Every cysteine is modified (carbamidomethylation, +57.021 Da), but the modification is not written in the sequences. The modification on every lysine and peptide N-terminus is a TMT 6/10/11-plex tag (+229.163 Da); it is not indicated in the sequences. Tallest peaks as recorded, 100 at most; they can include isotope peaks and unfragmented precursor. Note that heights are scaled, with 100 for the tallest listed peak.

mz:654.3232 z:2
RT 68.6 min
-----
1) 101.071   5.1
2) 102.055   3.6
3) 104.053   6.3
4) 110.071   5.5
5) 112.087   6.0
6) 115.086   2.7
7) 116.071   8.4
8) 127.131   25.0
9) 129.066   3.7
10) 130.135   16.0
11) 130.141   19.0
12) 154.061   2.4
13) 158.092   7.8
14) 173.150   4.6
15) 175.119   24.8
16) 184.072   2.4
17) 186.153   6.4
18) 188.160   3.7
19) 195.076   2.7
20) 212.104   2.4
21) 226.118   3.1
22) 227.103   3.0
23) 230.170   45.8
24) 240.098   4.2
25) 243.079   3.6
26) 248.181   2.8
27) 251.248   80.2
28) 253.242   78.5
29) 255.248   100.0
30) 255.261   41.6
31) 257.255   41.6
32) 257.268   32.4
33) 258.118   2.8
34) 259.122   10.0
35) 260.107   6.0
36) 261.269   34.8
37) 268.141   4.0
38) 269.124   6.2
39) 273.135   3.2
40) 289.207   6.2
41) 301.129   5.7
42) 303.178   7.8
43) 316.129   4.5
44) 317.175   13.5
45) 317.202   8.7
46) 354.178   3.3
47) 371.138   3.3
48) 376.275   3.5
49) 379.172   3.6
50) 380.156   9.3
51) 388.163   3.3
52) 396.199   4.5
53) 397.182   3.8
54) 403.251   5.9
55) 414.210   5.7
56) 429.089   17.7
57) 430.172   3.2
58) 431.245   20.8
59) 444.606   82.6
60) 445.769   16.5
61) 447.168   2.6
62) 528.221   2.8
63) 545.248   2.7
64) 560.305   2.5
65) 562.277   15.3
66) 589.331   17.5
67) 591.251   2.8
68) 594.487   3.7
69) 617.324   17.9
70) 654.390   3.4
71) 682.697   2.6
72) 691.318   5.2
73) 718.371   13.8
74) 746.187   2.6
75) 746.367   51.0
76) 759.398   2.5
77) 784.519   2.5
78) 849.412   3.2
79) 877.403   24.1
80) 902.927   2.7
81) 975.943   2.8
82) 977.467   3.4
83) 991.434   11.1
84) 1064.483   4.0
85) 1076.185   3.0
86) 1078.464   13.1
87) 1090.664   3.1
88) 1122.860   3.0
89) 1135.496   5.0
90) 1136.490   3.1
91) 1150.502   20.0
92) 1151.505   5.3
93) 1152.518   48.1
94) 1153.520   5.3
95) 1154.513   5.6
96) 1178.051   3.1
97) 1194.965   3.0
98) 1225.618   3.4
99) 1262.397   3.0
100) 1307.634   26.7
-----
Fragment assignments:
746.367  b(4)
230.170  tag ion
1307.634  precursor
127.131  reporter ion
175.119  y(1)
877.403  b(5)
431.245  b(2)
130.141  reporter ion
617.324  b(3)
589.331  a(3)
130.135  reporter ion
562.277  y(4)
718.371  a(4)
991.434  y(7)
317.202  b(1)
158.092  y(1)-NH3
303.178  y(2)
104.053  M immonium
289.207  a(1)
112.087  R-NH3 immonium
403.251  a(2)
414.210  y(3)-NH3
691.318  y(5)
101.071  Q immonium
102.055  E immonium
388.163  internal-MQQ
849.412  a(5)
430.172  internal-NWE
545.248  y(4)-NH3
447.168  internal-WEM
Match: SNWEMQQR - 0.99
PTMs: only the fixed ones
Elemental formula: C52[13C]4H87N16[15N]O17S
Theoretical neutral mass: 1306.6291 Da
Mass error: +2.1 ppm
Share of listed intensity explained: 33%
Cleavages seen: 7 of 7
Residues whose order the peaks leave open: none

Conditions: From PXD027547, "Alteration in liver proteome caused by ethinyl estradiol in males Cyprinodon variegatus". The specimen is from Cyprinodon variegatus. Sample conditions: run type: fraction series; material: liver; sex: male; TMT mix: 5 ethinyl estradiol 100 ng/L pools and 5 solvent control (DMSO) pools; time: 7 days exposure. The peptides come from proteins digested with trypsin. Note that the instrument was LTQ Orbitrap Elite.